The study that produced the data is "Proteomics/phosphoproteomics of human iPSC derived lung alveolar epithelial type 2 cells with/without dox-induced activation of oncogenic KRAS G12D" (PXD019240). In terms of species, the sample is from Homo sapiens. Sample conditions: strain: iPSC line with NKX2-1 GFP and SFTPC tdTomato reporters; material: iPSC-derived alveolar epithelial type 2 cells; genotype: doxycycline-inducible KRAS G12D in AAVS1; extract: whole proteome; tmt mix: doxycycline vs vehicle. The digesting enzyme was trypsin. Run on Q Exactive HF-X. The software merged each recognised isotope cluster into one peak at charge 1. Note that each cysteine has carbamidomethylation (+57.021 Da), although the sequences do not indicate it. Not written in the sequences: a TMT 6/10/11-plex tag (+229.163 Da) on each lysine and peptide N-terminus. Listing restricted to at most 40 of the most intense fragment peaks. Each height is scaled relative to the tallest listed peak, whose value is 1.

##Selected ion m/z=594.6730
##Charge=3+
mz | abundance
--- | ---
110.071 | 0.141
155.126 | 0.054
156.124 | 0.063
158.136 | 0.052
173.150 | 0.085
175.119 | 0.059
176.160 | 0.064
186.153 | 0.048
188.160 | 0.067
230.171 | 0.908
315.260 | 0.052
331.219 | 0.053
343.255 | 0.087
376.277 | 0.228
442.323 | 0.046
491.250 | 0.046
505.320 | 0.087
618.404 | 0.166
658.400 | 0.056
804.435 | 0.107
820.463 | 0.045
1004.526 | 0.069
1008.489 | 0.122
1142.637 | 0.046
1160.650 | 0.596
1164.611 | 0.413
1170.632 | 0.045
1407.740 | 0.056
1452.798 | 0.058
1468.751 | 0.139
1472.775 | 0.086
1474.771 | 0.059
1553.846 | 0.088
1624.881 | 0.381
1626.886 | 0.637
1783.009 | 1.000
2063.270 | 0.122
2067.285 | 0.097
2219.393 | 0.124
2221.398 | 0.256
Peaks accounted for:
376.277: y1 +K
505.320: y2 +E
618.404: y3 +I
820.463: y5 +SD
331.219: b1 +T
491.250: b2 +C
1164.611: b6
230.171: intact tag
Sequence: TCKNSDIEK, very strong
Molecular formula: C67[13C]12H135N16[15N]3O24S; Calculated mass: 1780.9962 Da; Precursor error: +0.6 ppm; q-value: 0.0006; Protein match: E3 ubiquitin-protein ligase RNF220 (RNF220, Q5VTB9); Location: 474-482; Species: Homo sapiens